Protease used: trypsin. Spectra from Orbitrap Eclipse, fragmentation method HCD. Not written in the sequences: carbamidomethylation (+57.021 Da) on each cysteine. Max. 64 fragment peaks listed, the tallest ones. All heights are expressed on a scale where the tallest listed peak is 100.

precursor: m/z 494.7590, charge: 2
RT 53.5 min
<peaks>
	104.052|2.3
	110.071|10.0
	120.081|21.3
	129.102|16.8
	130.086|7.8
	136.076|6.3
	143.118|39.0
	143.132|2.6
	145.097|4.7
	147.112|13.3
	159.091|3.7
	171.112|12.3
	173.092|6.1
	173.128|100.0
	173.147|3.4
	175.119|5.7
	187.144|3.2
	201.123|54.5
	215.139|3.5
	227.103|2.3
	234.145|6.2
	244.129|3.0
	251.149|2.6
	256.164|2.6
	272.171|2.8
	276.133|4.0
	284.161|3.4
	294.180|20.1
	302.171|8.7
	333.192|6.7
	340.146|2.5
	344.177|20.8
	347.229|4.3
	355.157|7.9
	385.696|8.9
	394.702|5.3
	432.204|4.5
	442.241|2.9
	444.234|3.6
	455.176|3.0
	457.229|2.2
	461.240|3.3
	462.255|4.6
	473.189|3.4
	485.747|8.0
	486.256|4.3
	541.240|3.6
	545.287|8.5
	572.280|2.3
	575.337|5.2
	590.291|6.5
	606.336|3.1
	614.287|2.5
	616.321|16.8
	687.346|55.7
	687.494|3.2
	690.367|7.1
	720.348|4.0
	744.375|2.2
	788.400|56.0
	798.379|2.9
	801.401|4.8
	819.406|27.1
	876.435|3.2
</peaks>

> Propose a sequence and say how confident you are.
SITAALCPR - 0.90

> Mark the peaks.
{"175.119": "y1", "272.171": "y2", "432.204": "y3", "545.287": "y4", "616.321": "y5", "788.400": "y7", "394.702": "y7(2+)", "201.123": "b2", "302.171": "b3", "385.696": "y7-H2O(2+)", "442.241": "y8-H2O(2+)", "284.161": "b3-H2O", "173.128": "a2", "486.256": "precursor-NH3(2+)", "145.097": "int(TA-CO)", "173.092": "int(TA)", "187.144": "int(IT-CO)", "215.139": "int(IT)", "244.129": "int(TAA)", "256.164": "int(AAL)"}

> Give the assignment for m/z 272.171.
The identity of the m/z 272.171 peak is y2: the last 2 residues (PR), charge 1+.